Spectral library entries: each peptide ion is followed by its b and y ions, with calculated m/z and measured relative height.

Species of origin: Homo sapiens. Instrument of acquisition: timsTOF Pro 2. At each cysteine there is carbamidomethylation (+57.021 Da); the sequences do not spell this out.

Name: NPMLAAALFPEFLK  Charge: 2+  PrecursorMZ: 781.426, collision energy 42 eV
	[633.361, 100] y5
	[669.339, 56] b7
	[343.143, 42] b3
	[527.265, 38] b5
	[780.429, 37] y6
	[893.513, 25] y7
	[456.228, 21] b4
	[407.265, 20] y3
	[598.302, 19] b6
	[929.491, 15] b9
	[1219.708, 15] y11
	[964.550, 15] y8
	[1106.625, 15] y10
	[1035.587, 14] y9
	[536.308, 10] y4
	[782.423, 9] b8
	[1447.802, 7] y13

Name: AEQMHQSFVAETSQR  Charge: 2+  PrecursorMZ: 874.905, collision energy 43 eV
	[329.146, 100] b3
	[620.300, 96] y5
	[491.257, 93] y4
	[812.336, 75] b7
	[1024.506, 70] y9
	[390.210, 67] y3
	[725.304, 58] b6
	[691.337, 55] y6
	[790.405, 54] y7
	[597.245, 52] b5
	[1152.564, 41] y10

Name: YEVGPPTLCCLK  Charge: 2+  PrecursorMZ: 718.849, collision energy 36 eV
	[293.113, 100] b2
	[891.443, 62] y7
	[1045.517, 55] y9
	[988.495, 47] y8
	[794.390, 46] y6
	[546.256, 45] b5
	[857.440, 42] b8
	[392.182, 39] b3
	[693.342, 25] y5

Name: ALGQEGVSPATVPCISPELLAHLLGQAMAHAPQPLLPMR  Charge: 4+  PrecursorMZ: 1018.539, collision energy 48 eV
	[499.251, 100] b5
	[809.421, 67] y15^2
	[655.341, 48] b7
	[370.208, 44] b4
	[991.035, 42] y18^2
	[1110.579, 33] b12
	[1114.573, 29] b22^2
	[681.363, 27] y12^2
	[742.373, 12] b8

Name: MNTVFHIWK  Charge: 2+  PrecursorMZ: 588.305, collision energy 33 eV
	[246.091, 100] b2
	[730.404, 69] y5
	[843.418, 58] b7
	[583.335, 50] y4
	[829.472, 45] y6
	[446.207, 43] b4
	[1044.562, 43] y8
	[930.520, 40] y7
	[730.334, 36] b6
	[333.192, 25] y2
	[1029.497, 25] b8